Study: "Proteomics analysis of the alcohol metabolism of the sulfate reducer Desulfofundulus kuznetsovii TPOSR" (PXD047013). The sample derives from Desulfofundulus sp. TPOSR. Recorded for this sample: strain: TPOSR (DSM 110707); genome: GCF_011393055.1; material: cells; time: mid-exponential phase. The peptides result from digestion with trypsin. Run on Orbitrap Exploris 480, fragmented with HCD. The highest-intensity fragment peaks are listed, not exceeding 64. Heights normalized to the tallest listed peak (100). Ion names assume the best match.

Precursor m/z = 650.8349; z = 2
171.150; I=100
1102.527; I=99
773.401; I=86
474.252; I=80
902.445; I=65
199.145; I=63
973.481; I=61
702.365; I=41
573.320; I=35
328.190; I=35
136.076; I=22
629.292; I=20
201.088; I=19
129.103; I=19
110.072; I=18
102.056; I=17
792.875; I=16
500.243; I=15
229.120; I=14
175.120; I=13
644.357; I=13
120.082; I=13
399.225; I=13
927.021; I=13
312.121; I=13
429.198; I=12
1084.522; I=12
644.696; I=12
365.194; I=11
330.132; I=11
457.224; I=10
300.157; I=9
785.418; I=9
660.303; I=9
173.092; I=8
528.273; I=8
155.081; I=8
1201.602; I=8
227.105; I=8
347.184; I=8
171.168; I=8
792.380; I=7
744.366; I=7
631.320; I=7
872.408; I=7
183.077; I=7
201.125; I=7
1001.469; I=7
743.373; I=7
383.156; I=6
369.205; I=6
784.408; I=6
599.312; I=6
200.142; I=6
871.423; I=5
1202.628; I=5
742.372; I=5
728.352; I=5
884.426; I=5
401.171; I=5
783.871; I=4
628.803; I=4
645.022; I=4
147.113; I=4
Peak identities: 474.252 y4; 573.320 y5; 702.365 y6; 773.401 y7; 902.445 y8; 973.481 y9; 1102.527 y10; 1201.602 y11; 199.145 b2; 328.190 b3; 399.225 b4; 528.273 b5; 599.312 b6; 728.352 b7; 457.224 y4-NH3; 884.426 y8-H2O; 1084.522 y10-H2O; 171.150 a2; 173.092 int EA-CO; 183.077 int EA-H2O; 201.088 int EA; 201.125 int VE-CO; 229.120 int VE; 300.157 int VEA; 312.121 int EAE-H2O; 330.132 int EAE; 401.171 int EAEA; 429.198 int VEAE; 102.056 imm(E)
Shortlist: {"VVEAEAEVPRAM": "99%"}
Modifications: none; Chemical formula: C55H93N15O19S; Calculated monoisotopic mass: 1299.6493 Da; Backbone bonds with an ion: 8 of 11; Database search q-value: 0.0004; Measured neutral mass: 1299.655 Da; Peptide ends: one end was not made by the enzyme